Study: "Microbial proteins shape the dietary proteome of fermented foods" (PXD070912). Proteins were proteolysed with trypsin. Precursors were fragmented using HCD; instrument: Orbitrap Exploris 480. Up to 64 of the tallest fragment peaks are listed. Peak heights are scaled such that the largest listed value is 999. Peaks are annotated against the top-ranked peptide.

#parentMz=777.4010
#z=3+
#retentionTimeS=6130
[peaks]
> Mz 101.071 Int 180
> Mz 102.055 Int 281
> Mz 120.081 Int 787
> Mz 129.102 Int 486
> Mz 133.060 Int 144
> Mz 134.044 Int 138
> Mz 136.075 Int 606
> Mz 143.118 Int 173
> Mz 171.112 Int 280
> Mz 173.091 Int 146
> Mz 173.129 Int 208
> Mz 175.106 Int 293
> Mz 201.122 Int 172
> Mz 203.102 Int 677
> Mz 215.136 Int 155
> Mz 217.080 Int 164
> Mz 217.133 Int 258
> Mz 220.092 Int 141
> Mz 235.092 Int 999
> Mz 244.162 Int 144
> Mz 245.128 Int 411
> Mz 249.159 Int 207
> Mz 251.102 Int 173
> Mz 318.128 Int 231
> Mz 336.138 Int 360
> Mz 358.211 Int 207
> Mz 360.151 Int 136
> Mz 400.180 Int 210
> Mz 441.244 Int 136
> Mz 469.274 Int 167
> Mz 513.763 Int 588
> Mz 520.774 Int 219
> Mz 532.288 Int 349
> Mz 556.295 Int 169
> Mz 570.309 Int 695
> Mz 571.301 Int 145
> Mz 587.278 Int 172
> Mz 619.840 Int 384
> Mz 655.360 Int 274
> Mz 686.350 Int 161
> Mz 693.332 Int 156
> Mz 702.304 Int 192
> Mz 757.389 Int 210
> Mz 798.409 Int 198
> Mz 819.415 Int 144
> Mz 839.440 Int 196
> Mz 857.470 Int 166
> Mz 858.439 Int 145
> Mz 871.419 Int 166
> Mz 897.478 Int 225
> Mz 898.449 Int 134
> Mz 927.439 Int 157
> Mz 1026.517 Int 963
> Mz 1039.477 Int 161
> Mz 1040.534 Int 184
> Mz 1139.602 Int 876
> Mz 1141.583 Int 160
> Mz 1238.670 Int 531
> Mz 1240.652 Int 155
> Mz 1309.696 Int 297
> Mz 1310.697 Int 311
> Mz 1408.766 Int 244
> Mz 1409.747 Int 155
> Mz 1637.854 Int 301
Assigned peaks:
134.044,y1 +D
235.092,y2 +T
336.138,y3 +T
693.332,y6 +PFI
171.112,b2 +VA
798.409,b7
897.478,b8 +V
1026.517,b9 +E
513.763,b9(2+)
1139.602,b10 +L
570.309,b10(2+)
1238.670,b11 +V
619.840,b11(2+)
1309.696,b12 +A
655.360,b12(2+)
1408.766,b13 +V
1637.854,b15 +ND
819.415,b15(2+)
217.080,y2-H2O
318.128,y3-H2O
143.118,a2
175.106,int. TT-CO
203.102,int. TT
215.136,int. IT
217.133,int. PF-CO
245.128,int. PF
358.211,int. PFI
360.151,int. DPF
400.180,int. AVND
101.071,immonium Q
102.055,immonium E
120.081,immonium F
1310.697,b12 M+1
Best hit: VALQRDDVELVAVNDPFITTD
Certainty: near certain
Close rivals: nothing close
Elemental formula: C102H164N26O36 | Theoretical neutral mass: 2329.1802 Da | Mass error: +0.4 ppm | Backbone bonds with an ion: 12 of 20 | Measured neutral mass: 2329.181 Da